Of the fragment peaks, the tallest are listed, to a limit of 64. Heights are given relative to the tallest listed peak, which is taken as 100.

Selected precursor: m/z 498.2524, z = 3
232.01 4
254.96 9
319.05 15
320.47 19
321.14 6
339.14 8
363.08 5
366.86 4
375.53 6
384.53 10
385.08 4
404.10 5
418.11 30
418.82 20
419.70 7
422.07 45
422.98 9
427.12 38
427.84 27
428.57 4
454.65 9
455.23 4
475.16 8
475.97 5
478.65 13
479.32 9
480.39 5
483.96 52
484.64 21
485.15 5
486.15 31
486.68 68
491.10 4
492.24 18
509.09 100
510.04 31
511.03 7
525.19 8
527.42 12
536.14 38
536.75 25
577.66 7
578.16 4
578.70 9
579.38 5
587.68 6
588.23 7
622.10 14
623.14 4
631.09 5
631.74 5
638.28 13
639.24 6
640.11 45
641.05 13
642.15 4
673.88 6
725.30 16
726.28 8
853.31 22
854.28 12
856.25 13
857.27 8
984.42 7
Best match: KPIWLSQMSCSGR
Posterior probability: 99%
Mods: none; Theoretical neutral mass: 1491.7326 Da; Error: +1.8 ppm; Backbone bonds with an ion: 9 of 12
Labelled peaks:
* 232.01 = y(2)
* 319.05 = y(3)
* 422.07 = y(4)
* 509.09 = y(5)
* 254.96 = y(5)^2+
* 640.11 = y(6)
* 320.47 = y(6)^2+
* 384.53 = y(7)^2+
* 484.64 = y(9)^2+
* 577.66 = y(10)^2+
* 339.14 = b(3)
* 525.19 = b(4)
* 638.28 = b(5)
* 725.30 = b(6)
* 363.08 = b(6)^2+
* 853.31 = b(7)
* 427.12 = b(7)^2+
* 984.42 = b(8)
* 536.14 = b(9)^2+
* 587.68 = b(10)^2+
* 404.10 = y(4)-18
* 491.10 = y(5)-18
* 321.14 = b(3)-18
* 418.11 = b(7)-18^2+
* 527.42 = b(9)-18^2+
* 578.70 = b(10)-18^2+
* 622.10 = y(6)-18 or b(11)-18^2+
* 492.24 = precursor-18^3+
* 422.98 = y(4) isotope
* 510.04 = y(5) isotope
* 639.24 = b(5) isotope
* 641.05 = y(6) isotope
* 726.28 = b(6) isotope
* 854.28 = b(7) isotope

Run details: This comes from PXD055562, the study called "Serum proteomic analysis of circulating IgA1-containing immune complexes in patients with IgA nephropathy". The sample under study is from Homo sapiens. The study asks which serum proteins travel with IgA1 in circulating immune complexes in IgA nephropathy. Serum IgA1 from patients and healthy controls was purified and separated by size exclusion chromatography into three molecular forms: immune complexes, polymeric IgA1 and monomeric IgA1. Each form was proteolytically digested and its proteome profiled by LC-MS. The proteins were cleaved with trypsin. MS used: LTQ Orbitrap Velos. Expect fragment mass errors of up to 0.5 m/z.